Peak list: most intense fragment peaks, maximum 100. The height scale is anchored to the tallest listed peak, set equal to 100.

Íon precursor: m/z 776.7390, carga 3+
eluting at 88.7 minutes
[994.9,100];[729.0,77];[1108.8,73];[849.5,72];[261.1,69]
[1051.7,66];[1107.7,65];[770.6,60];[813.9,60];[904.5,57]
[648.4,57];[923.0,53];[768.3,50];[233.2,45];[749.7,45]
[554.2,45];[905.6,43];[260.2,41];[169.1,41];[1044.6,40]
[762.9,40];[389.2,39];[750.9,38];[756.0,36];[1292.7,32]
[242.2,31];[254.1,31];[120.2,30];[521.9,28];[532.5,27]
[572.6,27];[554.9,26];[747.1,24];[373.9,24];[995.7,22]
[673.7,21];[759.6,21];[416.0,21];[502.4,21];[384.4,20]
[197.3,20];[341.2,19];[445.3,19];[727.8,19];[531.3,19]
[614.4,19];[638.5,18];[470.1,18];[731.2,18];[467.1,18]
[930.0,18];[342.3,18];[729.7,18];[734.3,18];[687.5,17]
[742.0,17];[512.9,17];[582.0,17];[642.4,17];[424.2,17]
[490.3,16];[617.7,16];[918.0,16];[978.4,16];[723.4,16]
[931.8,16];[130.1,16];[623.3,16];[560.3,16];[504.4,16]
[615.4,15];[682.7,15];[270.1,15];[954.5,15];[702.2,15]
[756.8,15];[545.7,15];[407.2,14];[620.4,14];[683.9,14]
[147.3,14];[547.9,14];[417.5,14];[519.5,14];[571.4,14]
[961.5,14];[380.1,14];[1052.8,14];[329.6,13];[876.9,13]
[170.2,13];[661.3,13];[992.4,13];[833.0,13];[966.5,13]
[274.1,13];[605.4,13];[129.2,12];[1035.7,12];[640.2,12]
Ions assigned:
| m/z | ion |
|---|---|
| 147.3 | y1 +K |
| 260.2 | y2 +I |
| 560.3 | y6 |
| 1107.7 | y11 |
| 749.7 | y15^2 |
| 813.9 | y17^2 +GA |
| 849.5 | y18^2 +A |
| 994.9 | y21^2 +GSF |
| 729.0 | y23^3 +PV |
| 341.2 | b3 +[Carbamyl]-TPV |
| 978.4 | b10 |
| 129.2 | y1-18 |
| 130.1 | y1-17 |
| 904.5 | b19-18^2 |
| 242.2 | b2 or y2-18 |
| 120.2 | imm. F |
Top candidate: [Carbamyl]-TPVGSFAGAFGSVPAHELGATAIK
Posterior probability: 75%
Measured neutral mass: 2327.195 Da

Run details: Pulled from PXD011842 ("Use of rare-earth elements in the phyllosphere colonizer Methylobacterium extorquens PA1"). The sample derives from Methylorubrum extorquens PA1. Experimental condition: strain: PA1; material: bacterial cells; setting: in planta (Arabidopsis thaliana phyllosphere). Proteolysis was carried out with trypsin. How were the spectra acquired? On Orbitrap Fusion, using HCD. Expect fragment mass errors of up to 0.5 m/z.